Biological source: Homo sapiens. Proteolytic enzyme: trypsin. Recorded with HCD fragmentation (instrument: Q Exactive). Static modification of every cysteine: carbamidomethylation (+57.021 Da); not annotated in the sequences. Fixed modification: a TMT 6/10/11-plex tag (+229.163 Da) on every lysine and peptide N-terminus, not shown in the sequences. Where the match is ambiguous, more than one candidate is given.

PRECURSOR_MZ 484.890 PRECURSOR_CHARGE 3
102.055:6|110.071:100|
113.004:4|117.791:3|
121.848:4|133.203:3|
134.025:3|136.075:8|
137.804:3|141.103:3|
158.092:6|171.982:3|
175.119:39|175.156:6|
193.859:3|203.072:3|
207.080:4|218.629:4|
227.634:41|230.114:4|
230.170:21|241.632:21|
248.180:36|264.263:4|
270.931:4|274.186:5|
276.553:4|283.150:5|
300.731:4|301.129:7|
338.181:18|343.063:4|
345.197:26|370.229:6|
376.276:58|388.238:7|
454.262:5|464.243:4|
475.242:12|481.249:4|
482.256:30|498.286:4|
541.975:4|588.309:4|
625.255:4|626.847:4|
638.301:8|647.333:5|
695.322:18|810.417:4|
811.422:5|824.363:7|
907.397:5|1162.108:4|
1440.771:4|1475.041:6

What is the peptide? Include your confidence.
DHM(ox)EGYHYR
Estimated confidence: near certain

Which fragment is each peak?
102.055 [imm. E] | 110.071 [imm. H] | 136.075 [imm. Y] | 158.092 [y1-NH3+] | 175.119 [y1+] | 230.170 [intact tag] | 241.632 [b2++] | 301.129 [int YH] | 338.181 [y2+] | 345.197 [b1+] | 454.262 [a2+] | 464.243 [b2-H2O+] | 475.242 [y3+] | 482.256 [b2+] | 638.301 [y4+] | 695.322 [y5+] | 824.363 [y6+]

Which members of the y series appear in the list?
y1, y2, y3, y4, y5 and y6.

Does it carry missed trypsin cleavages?
Count: 0.